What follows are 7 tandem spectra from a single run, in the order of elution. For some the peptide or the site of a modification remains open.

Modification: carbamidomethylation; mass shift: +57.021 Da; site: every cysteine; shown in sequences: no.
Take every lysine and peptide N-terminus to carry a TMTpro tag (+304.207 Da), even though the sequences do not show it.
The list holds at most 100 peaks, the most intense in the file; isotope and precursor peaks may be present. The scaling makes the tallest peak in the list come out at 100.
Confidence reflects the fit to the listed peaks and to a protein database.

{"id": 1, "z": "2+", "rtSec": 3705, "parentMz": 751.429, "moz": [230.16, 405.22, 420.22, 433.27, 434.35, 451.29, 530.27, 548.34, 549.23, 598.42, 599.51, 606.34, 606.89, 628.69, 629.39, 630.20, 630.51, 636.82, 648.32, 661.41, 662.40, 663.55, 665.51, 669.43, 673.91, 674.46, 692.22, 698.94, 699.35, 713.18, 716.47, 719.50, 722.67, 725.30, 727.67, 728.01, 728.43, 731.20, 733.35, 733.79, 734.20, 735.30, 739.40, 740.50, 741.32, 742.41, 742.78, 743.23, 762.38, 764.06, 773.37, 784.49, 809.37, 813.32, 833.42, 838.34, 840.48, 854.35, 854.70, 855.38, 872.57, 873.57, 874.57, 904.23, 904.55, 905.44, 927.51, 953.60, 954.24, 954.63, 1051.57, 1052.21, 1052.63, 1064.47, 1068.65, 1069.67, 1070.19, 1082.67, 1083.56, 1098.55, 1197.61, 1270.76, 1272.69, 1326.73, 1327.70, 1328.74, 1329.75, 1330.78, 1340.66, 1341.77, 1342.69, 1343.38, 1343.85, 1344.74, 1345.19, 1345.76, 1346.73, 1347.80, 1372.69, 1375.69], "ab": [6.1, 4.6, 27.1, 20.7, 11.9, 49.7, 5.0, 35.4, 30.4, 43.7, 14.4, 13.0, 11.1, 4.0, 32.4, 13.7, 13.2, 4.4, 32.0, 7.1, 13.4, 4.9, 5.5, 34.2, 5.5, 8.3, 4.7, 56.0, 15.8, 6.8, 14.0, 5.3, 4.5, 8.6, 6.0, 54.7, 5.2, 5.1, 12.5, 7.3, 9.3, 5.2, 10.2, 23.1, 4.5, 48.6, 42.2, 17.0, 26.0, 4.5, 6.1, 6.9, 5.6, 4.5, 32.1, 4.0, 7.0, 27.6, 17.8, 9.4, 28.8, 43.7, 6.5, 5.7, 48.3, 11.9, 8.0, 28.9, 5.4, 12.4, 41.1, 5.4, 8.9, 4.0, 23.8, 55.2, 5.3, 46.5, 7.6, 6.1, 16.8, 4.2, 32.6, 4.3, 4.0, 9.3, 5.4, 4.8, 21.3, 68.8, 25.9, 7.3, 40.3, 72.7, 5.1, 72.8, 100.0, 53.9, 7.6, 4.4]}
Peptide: DEVNAAFK
Assignment confidence: very strong
Molecular formula: C55[13C]14H110N12[15N]4O20 | Precursor neutral mass: 1500.843 Da
Fragment annotation:
  420.22 b1
  433.27 y1-H2O
  451.29 y1
  598.42 y2
  599.51 y2 isotope
  648.32 b3
  669.43 y3
  740.50 y4
  741.32 y4 isotope
  742.41 precursor-H2O++
  762.38 b4
  833.42 b5
  904.55 b6
  905.44 b6 isotope
  953.60 y6
  1051.57 b7
  1082.67 y7
  1083.56 y7 isotope

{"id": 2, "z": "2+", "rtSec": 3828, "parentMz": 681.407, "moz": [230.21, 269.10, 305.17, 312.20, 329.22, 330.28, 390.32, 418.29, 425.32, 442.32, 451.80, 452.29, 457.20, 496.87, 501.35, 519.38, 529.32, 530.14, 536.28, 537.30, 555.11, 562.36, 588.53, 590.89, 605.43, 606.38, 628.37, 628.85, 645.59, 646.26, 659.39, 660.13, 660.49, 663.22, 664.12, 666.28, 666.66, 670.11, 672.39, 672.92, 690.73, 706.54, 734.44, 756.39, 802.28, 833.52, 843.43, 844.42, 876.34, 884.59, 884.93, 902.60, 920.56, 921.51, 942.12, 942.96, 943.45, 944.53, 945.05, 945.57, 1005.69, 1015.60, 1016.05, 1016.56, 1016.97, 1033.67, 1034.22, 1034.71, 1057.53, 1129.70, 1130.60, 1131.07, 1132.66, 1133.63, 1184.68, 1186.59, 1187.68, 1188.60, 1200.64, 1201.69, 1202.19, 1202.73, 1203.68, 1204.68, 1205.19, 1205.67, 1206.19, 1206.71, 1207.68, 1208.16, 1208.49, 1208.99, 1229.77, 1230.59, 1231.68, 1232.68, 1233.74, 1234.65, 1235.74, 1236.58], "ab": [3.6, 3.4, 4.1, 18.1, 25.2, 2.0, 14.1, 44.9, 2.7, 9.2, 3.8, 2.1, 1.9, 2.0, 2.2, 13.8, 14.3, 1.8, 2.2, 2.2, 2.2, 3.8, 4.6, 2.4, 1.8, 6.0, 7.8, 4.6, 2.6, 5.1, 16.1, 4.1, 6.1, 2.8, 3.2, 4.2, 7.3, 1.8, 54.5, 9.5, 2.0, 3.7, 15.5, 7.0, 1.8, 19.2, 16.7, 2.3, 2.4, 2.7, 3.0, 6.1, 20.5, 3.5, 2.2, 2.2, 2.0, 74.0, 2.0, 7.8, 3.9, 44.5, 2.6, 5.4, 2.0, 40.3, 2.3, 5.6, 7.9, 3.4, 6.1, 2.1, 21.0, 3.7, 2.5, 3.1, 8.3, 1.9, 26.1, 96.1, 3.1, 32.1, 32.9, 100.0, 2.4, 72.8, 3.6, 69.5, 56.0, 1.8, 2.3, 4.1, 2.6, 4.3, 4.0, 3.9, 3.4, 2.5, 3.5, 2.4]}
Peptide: LTSQVSLPGR
Assignment confidence: very strong
Molecular formula: C53[13C]7H105N15[15N]2O18 | Precursor neutral mass: 1360.799 Da
Fragment annotation:
  312.20 y3-NH3
  329.22 y3
  390.32 a1
  418.29 b1
  425.32 y4-NH3
  442.32 y4
  501.35 b2-H2O
  519.38 b2
  529.32 y5
  530.14 y5 isotope
  606.38 b3
  628.37 y6
  672.39 precursor-H2O++
  706.54 a4
  734.44 b4
  756.39 y7
  833.52 b5
  843.43 y8
  844.42 y8 isotope
  902.60 b6-H2O
  920.56 b6
  921.51 b6 isotope
  944.53 y9
  1015.60 b7-H2O
  1033.67 b7
  1130.60 b8
  1187.68 b9
  1188.60 b9 isotope

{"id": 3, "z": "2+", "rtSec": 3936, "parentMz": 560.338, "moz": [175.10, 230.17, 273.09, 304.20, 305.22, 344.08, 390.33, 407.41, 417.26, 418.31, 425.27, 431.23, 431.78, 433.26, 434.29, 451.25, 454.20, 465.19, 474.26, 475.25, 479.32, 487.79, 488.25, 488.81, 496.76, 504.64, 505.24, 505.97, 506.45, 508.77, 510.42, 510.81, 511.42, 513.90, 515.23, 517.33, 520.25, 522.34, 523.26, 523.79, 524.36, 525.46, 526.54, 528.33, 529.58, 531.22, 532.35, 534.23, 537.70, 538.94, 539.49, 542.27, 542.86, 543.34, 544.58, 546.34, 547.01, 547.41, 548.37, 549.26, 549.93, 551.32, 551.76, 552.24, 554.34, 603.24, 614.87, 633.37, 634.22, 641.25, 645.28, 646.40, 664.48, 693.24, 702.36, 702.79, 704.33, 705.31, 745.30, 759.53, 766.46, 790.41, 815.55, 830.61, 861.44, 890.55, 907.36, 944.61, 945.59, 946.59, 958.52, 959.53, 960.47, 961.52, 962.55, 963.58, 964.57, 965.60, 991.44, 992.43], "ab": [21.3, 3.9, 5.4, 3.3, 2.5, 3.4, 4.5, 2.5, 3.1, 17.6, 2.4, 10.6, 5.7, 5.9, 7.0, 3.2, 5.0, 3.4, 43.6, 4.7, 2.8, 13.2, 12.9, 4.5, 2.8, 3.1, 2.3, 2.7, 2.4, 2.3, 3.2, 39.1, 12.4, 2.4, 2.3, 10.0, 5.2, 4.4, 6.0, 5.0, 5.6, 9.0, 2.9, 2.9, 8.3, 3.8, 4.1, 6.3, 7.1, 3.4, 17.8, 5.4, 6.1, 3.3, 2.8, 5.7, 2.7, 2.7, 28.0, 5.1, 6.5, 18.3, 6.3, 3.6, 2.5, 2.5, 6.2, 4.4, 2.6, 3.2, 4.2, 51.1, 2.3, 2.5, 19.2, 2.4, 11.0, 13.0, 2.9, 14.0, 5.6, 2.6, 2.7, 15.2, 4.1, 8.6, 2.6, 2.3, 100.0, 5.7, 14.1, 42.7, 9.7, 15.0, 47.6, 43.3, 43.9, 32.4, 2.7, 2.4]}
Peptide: IVELADR
Assignment confidence: very weak
Not ruled out: LVEIADR (very weak); IVEIADR (very weak); LVELADR (very weak)
The sequence fits with Ile and with Leu.
Precursor neutral mass: 1118.661 Da
Fragment annotation for the first candidate:
  175.10 y1
  273.09 y2-NH3
  390.33 a1
  418.31 b1
  474.26 y4
  475.25 y4 isotope
  517.33 b2
  551.32 precursor-H2O++
  603.24 y5
  646.40 b3
  702.36 y6
  759.53 b4
  830.61 b5
  945.59 b6
  946.59 b6 isotope

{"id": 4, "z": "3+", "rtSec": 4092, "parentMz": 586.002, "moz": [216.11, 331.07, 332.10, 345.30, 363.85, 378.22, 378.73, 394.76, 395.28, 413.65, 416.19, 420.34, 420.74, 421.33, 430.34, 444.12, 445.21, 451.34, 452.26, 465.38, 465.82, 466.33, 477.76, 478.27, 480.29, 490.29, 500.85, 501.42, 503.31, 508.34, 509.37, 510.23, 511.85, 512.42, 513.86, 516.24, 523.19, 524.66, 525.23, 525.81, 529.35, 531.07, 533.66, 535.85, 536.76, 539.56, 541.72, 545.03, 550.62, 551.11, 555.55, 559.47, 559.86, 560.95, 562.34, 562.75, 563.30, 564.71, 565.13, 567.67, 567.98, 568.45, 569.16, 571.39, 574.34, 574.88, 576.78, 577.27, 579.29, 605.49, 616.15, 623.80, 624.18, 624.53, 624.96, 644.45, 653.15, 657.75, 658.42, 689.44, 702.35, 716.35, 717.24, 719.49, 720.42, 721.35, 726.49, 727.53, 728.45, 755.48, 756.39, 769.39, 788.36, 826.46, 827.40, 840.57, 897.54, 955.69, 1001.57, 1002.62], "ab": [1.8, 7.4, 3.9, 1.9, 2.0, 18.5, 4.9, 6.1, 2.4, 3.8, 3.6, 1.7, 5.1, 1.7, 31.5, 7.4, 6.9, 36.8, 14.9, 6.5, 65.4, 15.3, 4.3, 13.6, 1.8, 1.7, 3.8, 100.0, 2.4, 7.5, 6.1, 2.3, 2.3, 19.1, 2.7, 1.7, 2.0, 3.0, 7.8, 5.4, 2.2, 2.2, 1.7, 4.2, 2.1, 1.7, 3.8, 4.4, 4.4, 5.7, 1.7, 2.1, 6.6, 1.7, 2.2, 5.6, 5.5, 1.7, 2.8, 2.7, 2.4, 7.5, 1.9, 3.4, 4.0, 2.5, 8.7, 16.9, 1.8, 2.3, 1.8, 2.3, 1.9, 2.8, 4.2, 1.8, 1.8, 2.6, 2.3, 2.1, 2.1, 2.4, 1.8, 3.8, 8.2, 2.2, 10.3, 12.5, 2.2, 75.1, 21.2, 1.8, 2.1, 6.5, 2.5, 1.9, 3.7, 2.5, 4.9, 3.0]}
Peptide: ALEAVAAAPESPVAR
Assignment confidence: very strong
Molecular formula: C71[13C]7H131N19[15N]2O24 | Precursor neutral mass: 1754.984 Da
Fragment annotation:
  378.22 y7++
  430.34 b6++
  465.82 b7++
  501.42 b8++
  512.42 y5-NH3
  529.35 y5
  658.42 y6
  689.44 b4
  755.48 y7
  756.39 y7 isotope
  788.36 b5
  826.46 y8
  827.40 y8 isotope
  897.54 y9
  1001.57 b8
  1002.62 b8 isotope

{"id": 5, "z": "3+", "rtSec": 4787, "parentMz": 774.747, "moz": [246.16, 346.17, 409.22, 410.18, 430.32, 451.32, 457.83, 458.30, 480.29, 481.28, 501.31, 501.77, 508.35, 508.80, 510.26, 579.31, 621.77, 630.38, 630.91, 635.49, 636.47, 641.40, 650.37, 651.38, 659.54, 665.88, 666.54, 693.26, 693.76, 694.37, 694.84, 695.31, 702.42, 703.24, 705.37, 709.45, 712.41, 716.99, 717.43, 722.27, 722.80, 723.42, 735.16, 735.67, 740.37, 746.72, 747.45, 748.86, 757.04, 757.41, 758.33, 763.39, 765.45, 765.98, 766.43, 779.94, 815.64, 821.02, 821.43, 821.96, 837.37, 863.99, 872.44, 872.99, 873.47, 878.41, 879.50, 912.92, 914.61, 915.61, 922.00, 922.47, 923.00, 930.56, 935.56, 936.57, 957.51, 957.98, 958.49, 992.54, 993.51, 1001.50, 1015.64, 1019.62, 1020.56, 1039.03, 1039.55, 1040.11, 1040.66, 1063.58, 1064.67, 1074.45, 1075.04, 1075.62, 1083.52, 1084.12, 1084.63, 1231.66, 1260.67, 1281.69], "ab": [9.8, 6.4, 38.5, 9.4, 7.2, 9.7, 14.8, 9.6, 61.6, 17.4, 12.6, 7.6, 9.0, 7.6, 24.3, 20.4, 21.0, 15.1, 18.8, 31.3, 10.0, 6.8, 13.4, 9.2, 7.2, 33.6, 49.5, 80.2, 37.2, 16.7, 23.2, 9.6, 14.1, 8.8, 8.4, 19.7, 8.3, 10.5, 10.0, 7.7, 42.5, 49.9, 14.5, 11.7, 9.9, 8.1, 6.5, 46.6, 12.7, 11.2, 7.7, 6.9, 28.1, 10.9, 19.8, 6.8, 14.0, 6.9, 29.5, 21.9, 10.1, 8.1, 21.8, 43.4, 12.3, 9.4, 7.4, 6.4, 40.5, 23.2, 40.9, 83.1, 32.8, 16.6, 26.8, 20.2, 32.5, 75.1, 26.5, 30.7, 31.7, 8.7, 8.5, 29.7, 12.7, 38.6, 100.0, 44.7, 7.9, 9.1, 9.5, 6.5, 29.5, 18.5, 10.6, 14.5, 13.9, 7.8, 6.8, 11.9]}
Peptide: GPSGVLVTDEAGGLDAVAYAR
Assignment confidence: very strong
Molecular formula: C95[13C]7H165N25[15N]2O34 | Precursor neutral mass: 2321.219 Da
Fragment annotation:
  246.16 y2
  409.22 y3
  410.18 y3 isotope
  480.29 y4
  481.28 y4 isotope
  579.31 y5
  630.38 b10++
  650.37 y6
  665.88 b11++
  702.42 b5
  722.80 b13++
  747.45 y7-H2O
  765.45 y7
  815.64 b6
  872.44 b16++
  878.41 y8
  912.92 b17-H2O++
  914.61 b7
  915.61 b7 isotope
  922.47 b17++
  935.56 y9
  936.57 y9 isotope
  957.98 b18++
  992.54 y10
  1015.64 b8
  1039.03 b19++
  1063.58 y11
  1074.45 b20++

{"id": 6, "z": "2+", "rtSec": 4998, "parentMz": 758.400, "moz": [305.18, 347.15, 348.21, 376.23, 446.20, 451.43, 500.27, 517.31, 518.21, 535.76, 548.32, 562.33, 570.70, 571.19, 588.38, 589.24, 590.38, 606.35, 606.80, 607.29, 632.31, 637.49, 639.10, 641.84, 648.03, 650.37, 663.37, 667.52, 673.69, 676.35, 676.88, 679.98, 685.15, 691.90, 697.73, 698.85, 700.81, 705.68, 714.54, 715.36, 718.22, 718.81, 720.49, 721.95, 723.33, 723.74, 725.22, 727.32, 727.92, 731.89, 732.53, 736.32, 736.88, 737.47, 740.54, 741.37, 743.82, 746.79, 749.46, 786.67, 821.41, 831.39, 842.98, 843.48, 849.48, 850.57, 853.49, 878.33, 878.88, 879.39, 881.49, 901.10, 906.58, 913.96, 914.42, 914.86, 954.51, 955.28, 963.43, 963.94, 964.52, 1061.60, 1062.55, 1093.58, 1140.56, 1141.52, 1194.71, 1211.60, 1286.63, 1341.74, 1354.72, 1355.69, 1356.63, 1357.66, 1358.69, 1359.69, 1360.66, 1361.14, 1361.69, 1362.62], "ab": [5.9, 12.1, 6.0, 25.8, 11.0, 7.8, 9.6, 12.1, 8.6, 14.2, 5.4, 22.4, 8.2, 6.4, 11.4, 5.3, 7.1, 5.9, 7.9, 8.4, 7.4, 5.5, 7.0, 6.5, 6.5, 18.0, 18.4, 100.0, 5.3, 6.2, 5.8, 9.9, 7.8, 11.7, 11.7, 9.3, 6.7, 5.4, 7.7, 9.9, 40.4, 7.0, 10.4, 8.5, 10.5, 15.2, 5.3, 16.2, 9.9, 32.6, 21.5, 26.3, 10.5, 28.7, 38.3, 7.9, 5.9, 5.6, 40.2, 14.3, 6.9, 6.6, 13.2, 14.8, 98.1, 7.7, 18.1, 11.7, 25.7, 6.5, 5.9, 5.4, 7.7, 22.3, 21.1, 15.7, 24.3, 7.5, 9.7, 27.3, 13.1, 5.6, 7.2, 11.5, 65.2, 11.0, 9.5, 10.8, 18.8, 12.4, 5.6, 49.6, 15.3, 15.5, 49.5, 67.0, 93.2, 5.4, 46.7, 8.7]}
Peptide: AWTGEPFTFR
Assignment confidence: very strong
Molecular formula: C66[13C]7H103N15[15N]2O18 | Precursor neutral mass: 1514.785 Da
Fragment annotation:
  305.18 y2-NH3
  376.23 b1
  562.33 b2
  650.37 y5-NH3
  663.37 b3
  667.52 y5
  720.49 b4
  749.46 precursor-H2O++
  831.39 b5-H2O
  849.48 b5
  850.57 b5 isotope
  853.49 y7
  954.51 y8
  1093.58 b7
  1140.56 y9
  1141.52 y9 isotope
  1194.71 b8
  1341.74 b9

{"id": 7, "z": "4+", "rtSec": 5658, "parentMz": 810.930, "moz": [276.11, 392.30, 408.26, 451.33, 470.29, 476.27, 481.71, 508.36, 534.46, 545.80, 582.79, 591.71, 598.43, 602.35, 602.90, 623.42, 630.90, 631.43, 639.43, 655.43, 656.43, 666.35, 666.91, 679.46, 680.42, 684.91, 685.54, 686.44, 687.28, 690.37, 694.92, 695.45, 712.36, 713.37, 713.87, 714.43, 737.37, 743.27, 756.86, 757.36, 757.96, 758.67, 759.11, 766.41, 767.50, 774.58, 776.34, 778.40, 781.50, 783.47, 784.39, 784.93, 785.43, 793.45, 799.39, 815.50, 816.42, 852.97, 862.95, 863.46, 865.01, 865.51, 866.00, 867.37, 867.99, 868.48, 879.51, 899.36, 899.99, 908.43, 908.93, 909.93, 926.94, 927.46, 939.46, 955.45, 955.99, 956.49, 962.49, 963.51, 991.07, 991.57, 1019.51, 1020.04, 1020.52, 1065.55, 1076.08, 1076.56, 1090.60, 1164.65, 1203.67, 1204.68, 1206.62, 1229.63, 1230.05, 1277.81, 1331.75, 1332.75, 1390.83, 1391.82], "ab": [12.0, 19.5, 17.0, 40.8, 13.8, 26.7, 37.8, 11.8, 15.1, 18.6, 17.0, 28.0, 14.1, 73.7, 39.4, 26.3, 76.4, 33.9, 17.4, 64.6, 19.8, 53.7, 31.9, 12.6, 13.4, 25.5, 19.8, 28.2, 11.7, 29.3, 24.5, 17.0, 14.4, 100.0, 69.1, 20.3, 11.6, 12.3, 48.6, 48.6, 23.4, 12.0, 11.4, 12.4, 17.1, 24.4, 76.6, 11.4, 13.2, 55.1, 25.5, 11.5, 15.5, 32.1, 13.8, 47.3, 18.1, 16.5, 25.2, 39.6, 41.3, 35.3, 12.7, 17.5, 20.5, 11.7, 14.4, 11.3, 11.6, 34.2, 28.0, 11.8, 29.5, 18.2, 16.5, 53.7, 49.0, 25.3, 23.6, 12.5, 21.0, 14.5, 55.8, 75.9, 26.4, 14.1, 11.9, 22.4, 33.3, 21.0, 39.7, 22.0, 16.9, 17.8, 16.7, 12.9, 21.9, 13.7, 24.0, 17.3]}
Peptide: GNPLEFQLGAGQVISGWDQGVQGM[Oxidation]K
Assignment confidence: very strong
Molecular formula: C131[13C]14H228N34[15N]4O43S | Precursor neutral mass: 3239.691 Da
Fragment annotation:
  392.30 y4++
  451.33 y1
  476.27 b2
  534.46 y7++
  598.43 y2
  655.43 y3
  656.43 y3 isotope
  684.91 y9++
  686.44 b4
  687.28 b4 isotope
  713.37 y10++
  756.86 y11++
  766.41 y4-NH3
  783.47 y4
  784.39 y4 isotope
  815.50 b5
  816.42 b5 isotope
  862.95 y13++
  865.01 b14++
  908.43 b15++
  926.94 y14++
  939.46 y6
  955.45 y15++
  962.49 b6
  963.51 b6 isotope
  991.07 y16++
  1019.51 y17++
  1076.56 y18++
  1090.60 b7
  1164.65 y8-H2O
  1203.67 b8
  1204.68 b8 isotope
  1229.63 b21++
  1331.75 b10
  1332.75 b10 isotope

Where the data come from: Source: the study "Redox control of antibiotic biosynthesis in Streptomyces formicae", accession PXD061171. The sample comes from Streptomyces formicae. Conditions of this sample: material: whole-cell biomass; medium: SFM agar; time: 5 days growth. Peptides were produced with trypsin as the protease. Setup: Orbitrap Eclipse, CID. The fragment scans are low resolution (about ±0.5 m/z).